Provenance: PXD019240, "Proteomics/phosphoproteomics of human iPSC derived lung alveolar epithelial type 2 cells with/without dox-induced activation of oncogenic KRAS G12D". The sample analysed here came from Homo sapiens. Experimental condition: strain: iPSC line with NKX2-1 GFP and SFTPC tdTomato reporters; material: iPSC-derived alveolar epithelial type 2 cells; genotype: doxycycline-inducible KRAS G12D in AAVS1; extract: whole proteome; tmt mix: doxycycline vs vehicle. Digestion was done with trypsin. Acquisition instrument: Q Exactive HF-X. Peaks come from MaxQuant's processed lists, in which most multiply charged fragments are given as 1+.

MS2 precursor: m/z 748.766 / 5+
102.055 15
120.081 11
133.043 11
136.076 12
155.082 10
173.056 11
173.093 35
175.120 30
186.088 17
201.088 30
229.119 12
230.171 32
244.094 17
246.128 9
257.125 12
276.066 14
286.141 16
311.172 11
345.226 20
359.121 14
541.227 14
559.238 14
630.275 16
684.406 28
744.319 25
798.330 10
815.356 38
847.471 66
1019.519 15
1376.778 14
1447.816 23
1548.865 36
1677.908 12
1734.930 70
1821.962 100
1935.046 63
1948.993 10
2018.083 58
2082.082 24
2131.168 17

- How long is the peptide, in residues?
  34 residues.

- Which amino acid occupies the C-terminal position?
  Residue: arginine (R).

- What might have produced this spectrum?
  1) AEGSDVANAVLDGADC[Carbamidomethyl]IM[Oxidation]LSGETAK[TMT6plex]GDYPLEAVR - very strong

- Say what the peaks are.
  imm. E = 102.055 | imm. C(cam) = 133.043 | imm. Y = 136.076 | internal DG = 173.056 | a2 = 173.093 | y1 = 175.120 | internal AN = 186.088 | b2 = 201.088 | internal LD = 229.119 | whole tag = 230.171 | internal DGA = 244.094 | internal ANA = 257.125 | internal DC[Carbamidomethyl] = 276.066 | internal DVA = 286.141 | y3 = 345.226 | internal DGAD = 359.121 | b6-H2O = 541.227 | b6 = 559.238 | b7 = 630.275 | y6 = 684.406 | b8 = 744.319 | b9-NH3 = 798.330 | b9 = 815.356 | y7 = 847.471 | y9 = 1019.519 | y10 = 1376.778 | y11 = 1447.816 | y12 = 1548.865 | y13 = 1677.908 | y14 = 1734.930 | y15 = 1821.962 | y16 = 1935.046 | y17-CH4SO = 2018.083 | y17 = 2082.082 | y18-CH4SO = 2131.168